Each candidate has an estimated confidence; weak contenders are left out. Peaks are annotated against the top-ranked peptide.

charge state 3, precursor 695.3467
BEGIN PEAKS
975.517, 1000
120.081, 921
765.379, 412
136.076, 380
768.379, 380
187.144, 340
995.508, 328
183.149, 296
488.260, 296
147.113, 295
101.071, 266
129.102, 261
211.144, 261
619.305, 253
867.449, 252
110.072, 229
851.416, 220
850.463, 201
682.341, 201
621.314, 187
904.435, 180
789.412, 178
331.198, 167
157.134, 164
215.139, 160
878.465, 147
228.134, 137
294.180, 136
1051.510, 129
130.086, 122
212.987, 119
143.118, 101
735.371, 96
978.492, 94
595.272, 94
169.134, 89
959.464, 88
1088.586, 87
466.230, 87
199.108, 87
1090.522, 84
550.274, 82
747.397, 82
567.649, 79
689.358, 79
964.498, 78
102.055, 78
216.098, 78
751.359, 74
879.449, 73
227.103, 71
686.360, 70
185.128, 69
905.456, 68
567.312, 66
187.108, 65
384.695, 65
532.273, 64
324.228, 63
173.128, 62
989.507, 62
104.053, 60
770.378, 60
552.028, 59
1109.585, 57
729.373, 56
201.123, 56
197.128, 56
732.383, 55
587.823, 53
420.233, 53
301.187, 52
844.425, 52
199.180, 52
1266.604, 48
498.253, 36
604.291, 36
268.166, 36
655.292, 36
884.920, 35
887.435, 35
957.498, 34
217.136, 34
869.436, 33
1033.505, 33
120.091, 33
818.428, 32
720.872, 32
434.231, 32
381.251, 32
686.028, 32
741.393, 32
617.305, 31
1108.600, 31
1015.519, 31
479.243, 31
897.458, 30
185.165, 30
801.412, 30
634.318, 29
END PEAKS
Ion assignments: 101.071 -> imm(Q), 120.081 -> imm(F), 129.102 -> y1-18, 130.086 -> y1-17, 147.113 -> y1, 187.144 -> a2, 197.128 -> b2-18, 215.139 -> b2, 331.198 -> y3, 532.273 -> y5, 619.305 -> y6, 634.318 -> b6, 732.383 -> y7, 747.397 -> b7, 789.412 -> y8, 801.412 -> b8-17, 818.428 -> b8, 904.435 -> y9, 1015.519 -> b10-18, 1033.505 -> y10-18, 1051.510 -> y10, 1266.604 -> y12
Peptide candidates:
  TLFGTNLASQFDGLSSNPSK (confidence 99%)
Mods: none | Elemental formula: C91H142N24O32 | Precursor mass error: -1.9 ppm | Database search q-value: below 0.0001 | Organism: Mus musculus

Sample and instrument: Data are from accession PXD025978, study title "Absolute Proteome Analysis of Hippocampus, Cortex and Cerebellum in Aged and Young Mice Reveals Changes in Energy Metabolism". The sample comes from Mus musculus. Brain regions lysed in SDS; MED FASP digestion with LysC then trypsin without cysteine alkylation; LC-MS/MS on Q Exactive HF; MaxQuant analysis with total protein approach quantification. Sample details: strain: C57BL/10J; extract: SDS lysate, MED FASP LysC and trypsin digest. Cleavage enzyme: trypsin. Instrument: Q Exactive HF; fragmentation: HCD.